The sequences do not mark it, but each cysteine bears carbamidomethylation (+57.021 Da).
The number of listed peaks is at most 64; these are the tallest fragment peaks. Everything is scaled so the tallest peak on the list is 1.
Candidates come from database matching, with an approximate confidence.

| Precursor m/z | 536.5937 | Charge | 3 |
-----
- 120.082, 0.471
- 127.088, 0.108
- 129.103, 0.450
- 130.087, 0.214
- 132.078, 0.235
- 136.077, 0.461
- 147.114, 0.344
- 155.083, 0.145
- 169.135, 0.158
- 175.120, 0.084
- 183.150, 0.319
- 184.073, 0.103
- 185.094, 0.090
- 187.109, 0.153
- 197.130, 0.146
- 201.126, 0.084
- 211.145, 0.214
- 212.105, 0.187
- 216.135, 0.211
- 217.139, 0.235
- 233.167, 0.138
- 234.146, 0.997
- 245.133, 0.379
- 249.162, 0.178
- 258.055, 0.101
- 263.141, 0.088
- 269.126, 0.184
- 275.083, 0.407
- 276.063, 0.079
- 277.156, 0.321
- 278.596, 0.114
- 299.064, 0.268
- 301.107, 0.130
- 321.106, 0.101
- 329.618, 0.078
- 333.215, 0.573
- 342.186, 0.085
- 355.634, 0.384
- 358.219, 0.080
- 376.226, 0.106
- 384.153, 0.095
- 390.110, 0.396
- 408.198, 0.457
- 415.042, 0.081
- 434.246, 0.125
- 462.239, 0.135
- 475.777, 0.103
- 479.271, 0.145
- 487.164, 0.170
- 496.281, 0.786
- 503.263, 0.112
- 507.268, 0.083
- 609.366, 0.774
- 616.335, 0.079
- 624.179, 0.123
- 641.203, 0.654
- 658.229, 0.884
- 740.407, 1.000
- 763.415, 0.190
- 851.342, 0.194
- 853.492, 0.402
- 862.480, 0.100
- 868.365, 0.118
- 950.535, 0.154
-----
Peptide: NCDPNGPLMLYVSK, 99%
PTMs: only the fixed ones; Molecular formula: C69H110N18O22S2; Monoisotopic mass: 1606.7483 Da; Matched intensity: 76%; Species: Arabidopsis thaliana
Interpreted peaks:
m/z 127.088: internal-GP-CO
m/z 129.103: y1-H2O
m/z 130.087: y1-NH3
m/z 136.077: immonium Y
m/z 147.114: y1
m/z 155.083: internal-GP
m/z 183.150: internal-PL-CO
m/z 187.109: internal-VS
m/z 211.145: internal-PL
m/z 212.105: internal-PN
m/z 216.135: y2-H2O
m/z 217.139: internal-LM-CO
m/z 234.146: y2
m/z 245.133: internal-LM
m/z 249.162: internal-LY-CO
m/z 258.055: b2-NH3
m/z 263.141: internal-YV
m/z 269.126: internal-PNG
m/z 275.083: b2
m/z 277.156: internal-LY
m/z 333.215: y3
m/z 342.186: internal-PLM
m/z 358.219: internal-LML
m/z 376.226: internal-LYV
m/z 384.153: internal-DPNG
m/z 390.110: b3
m/z 408.198: internal-MLY
m/z 475.777: y8^2
m/z 487.164: b4
m/z 496.281: y4
m/z 507.268: internal-MLYV
m/z 609.366: y5
m/z 641.203: b6-NH3
m/z 658.229: b6
m/z 740.407: y6
m/z 851.342: b8-NH3
m/z 853.492: y7
m/z 868.365: b8

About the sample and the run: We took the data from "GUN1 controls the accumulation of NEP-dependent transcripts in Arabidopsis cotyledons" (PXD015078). Organism: Arabidopsis thaliana. Recorded for this sample: strain: Col-0; genotype: wild type; material: seedlings (cotyledons); treatment: lincomycin; time: 6 days after sowing; extract: soluble protein fraction. Protease for the digest: trypsin. The instrument in this experiment was Q Exactive.